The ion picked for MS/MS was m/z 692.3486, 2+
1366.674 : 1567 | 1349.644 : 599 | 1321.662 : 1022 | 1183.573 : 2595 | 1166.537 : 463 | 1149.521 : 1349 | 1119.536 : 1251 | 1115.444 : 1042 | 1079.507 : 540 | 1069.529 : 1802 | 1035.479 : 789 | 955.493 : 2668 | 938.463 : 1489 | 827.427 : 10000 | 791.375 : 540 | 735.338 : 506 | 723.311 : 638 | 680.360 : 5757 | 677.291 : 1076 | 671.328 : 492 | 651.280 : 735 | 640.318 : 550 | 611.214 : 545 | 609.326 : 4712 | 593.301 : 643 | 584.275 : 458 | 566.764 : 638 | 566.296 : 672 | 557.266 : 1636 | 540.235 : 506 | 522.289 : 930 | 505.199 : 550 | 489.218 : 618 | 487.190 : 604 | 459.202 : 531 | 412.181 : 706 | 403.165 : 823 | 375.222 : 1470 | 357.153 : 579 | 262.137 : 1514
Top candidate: SLNNQFASFIDK
Confidence: 99%
Mods: none; Elemental formula: C62H94N16O20; Error: -0.3 ppm; Explained intensity: 67%; Bonds covered: 9 of 11; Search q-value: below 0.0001; Source protein: Keratin, type II cytoskeletal 1 (KRT1, P04264)
Peak assignments: 262.137 is y2; 357.153 is int NNQ; 375.222 is y3; 412.181 is b4-NH3; 522.289 is y4; 540.235 is b5-NH3; 557.266 is b5; 609.326 is y5; 640.318 is y11-NH3++; 680.360 is y6; 827.427 is y7; 938.463 is y8-NH3; 955.493 is y8; 1069.529 is y9; 1166.537 is y10-NH3; 1183.573 is y10

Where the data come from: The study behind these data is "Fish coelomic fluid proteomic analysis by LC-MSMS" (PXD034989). Protease used: trypsin. Spectrometer: timsTOF Pro.